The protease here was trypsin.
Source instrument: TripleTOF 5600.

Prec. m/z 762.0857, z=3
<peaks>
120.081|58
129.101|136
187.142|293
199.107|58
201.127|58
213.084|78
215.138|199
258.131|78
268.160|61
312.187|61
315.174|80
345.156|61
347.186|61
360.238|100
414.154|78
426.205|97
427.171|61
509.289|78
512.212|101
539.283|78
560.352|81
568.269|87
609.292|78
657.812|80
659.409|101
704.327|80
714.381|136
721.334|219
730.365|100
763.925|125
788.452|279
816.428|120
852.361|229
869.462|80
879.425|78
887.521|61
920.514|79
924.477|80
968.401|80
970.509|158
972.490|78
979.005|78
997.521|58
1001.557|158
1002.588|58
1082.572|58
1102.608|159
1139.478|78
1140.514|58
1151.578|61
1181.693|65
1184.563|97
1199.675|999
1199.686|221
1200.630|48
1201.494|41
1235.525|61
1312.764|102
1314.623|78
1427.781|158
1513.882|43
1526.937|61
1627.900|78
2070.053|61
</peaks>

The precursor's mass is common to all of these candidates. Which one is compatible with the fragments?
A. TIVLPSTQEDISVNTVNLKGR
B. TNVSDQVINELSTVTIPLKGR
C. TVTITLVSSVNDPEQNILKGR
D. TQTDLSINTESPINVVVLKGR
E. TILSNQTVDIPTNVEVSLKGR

TILSNQTVDIPTNVEVSLKGR, option E. How many b and y ions does each candidate match? 2 for A, 1 for B, 2 for C, 1 for D and 15 for E.

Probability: 0.99
Assigned peaks: 1199.675 y(11), 187.142 a(2), 788.452 y(7), 215.138 b(2), 1102.608 y(10), 970.509 y(18)-17^2, 1001.557 y(9), 1427.781 y(13), 714.381 y(13)^2, 763.925 y(14)^2, 1312.764 y(12), 659.409 y(6), 360.238 y(3), 560.352 y(5), 869.462 y(16)-18^2, 972.490 b(9), 979.005 y(18)^2, 1627.900 y(15), 312.187 internal-IPT, 887.521 y(8), 199.107 internal-PT